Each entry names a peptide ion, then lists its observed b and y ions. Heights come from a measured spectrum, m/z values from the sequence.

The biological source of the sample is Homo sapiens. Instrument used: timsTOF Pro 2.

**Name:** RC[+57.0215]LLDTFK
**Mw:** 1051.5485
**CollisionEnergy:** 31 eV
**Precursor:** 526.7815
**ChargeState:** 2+
m/z        height %   assignment
================================
294.181    48         y2
317.139    37         b2
395.229    42         y3
430.223    42         b3
510.256    60         y4
543.307    38         b4
623.340    51         y5
658.334    100        b5
759.382    18         b6
896.455    23         y7
906.450    33         b7

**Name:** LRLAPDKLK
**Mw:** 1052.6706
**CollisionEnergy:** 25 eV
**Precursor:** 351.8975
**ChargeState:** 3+
m/z        height %   assignment
================================
260.197    48         y2
270.192    45         b2
383.277    57         b3
388.292    28         y3
454.290    37         b8++
454.314    72         b4
503.319    83         y4
600.372    100        y5
666.393    44         b6

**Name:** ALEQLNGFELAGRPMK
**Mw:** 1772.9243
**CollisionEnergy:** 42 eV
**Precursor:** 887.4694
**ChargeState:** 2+
m/z        height %   assignment
================================
375.206    61         y3
442.230    41         b4
555.314    94         b5
588.329    63         y5
659.366    21         y6
669.357    57         b6
772.450    59         y7
873.446    32         b8
901.492    43         y8
1002.489   72         b9
1048.561   100        y9
1105.582   32         y10
1115.573   32         b10
1219.625   67         y11
1332.709   36         y12
1399.733   59         b13

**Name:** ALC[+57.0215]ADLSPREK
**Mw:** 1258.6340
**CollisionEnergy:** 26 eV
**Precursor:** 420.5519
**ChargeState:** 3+
m/z        height %   assignment
================================
138.581    5          y2++
265.158    62         y4++
365.216    65         y6++
416.196    34         b4
422.730    38         y7++
432.257    47         y3
458.248    41         y8++
529.309    100        y4
531.223    33         b5
538.264    79         y9++
594.806    61         y10++
616.341    99         y5
729.425    68         y6
844.452    91         y7
915.489    79         y8
1075.520   32         y9

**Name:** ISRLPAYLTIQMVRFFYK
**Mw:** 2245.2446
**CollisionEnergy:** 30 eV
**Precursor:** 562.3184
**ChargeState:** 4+
m/z        height %   assignment
================================
310.176    60         y2
319.703    77         b6++
401.235    100        b7++
457.245    59         y3
470.309    56         b4
559.794    36         y8++
604.313    70         y4
616.336    64         y9++
638.398    34         b6
666.860    84         y10++
723.402    77         y11++
760.414    7          y5
801.462    47         b7
859.482    83         y6
914.546    46         b8
990.523    32         y7
1015.594   59         b9
1118.582   60         y8
1231.666   60         y9

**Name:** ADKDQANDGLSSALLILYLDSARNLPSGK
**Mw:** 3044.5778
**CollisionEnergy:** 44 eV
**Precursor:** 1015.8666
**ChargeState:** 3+
m/z        height %   assignment
================================
388.219    98         y4
430.193    69         b4
615.346    83         y6
717.391    97         y13++
750.370    67         b15++
806.912    15         b16++
842.484    61         y8
858.359    100        b8
863.455    95         b17++
929.516    29         y9
1001.528   86         b19++
1009.568   59         y19++
1044.543   93         y10
1066.110   55         y20++
1094.620   72         y21++
1152.134   75         y22++
1157.627   34         y11
1244.674   66         y24++
1308.703   33         y25++
1329.690   30         b25++

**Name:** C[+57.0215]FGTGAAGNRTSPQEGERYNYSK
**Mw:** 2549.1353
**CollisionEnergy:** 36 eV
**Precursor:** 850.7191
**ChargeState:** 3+
m/z        height %   assignment
================================
365.128    93         b3
665.271    83         b7
779.860    64         y13++
943.443    58         y16++
978.962    100        y17++
1042.991   77         y19++
1122.025   67         y21++

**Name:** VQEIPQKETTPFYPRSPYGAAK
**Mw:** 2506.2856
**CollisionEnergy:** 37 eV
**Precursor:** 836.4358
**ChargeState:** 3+
m/z        height %   assignment
================================
357.177    95         b3
470.261    100        b4
677.351    64         y12++
695.372    28         b6
727.875    65         y13++
781.398    94         b13++
823.467    67         b7
849.458    62         y8
946.510    26         y9
952.510    68         b8
1019.523   73         y18++
1053.557   52         b9
1076.065   72         y19++
1140.587   67         y20++
1145.579   42         b20++
1684.833   6          y15

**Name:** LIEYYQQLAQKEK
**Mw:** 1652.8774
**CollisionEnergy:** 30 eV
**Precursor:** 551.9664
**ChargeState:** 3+
m/z        height %   assignment
================================
227.175    30         b2
356.218    23         b3
404.250    14         y3
486.777    28         y8++
519.281    13         b4
532.309    40         y4
568.309    24         y9++
603.346    20         y5
649.841    47         y10++
682.345    24         b5
714.362    100        y11++
716.430    19         y6
770.904    37         y12++
810.403    22         b6
844.489    28         y7
938.462    18         b7
972.547    50         y8
1135.611   22         y9
1298.674   22         y10
1427.717   24         y11

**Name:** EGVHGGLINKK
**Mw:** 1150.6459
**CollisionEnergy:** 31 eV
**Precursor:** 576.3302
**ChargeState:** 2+
m/z        height %   assignment
================================
480.220    89         b5
502.335    60         y4
615.419    78         y5
650.326    60         b7
672.440    67         y6
729.462    100        y7
763.410    77         b8
866.521    63         y8
877.453    60         b9
1005.548   38         b10

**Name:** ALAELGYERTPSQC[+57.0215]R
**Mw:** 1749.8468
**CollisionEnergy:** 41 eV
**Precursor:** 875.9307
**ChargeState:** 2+
m/z        height %   assignment
================================
256.166    89         b3
555.314    34         b6
748.341    67         y6
1196.548   57         y9
1253.569   100        y10
1366.653   18         y11
1566.733   29         y13

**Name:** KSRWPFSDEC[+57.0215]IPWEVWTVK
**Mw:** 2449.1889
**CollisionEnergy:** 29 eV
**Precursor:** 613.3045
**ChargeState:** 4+
m/z        height %   assignment
================================
347.229    70         y3
401.722    73         b6++
522.779    80         y8++
533.308    86         y4
567.272    99         b9++
632.377    57         y5
647.288    76         b10++
659.337    100        y10++
703.830    57         b11++
761.419    59         y6
947.499    95         y7
1004.495   58         b8
1044.551   53         y8

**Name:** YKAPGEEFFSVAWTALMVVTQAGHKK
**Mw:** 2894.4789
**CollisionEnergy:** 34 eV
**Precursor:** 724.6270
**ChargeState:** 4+
m/z        height %   assignment
================================
646.320    57         b6
692.392    62         y13++
769.432    59         y7
775.362    70         b7
785.432    100        y14++
914.001    54         y17++
922.430    74         b8
1069.499   52         b9
1178.588   44         b21++
1211.693   43         y11
1326.636   58         b12
1383.778   42         y13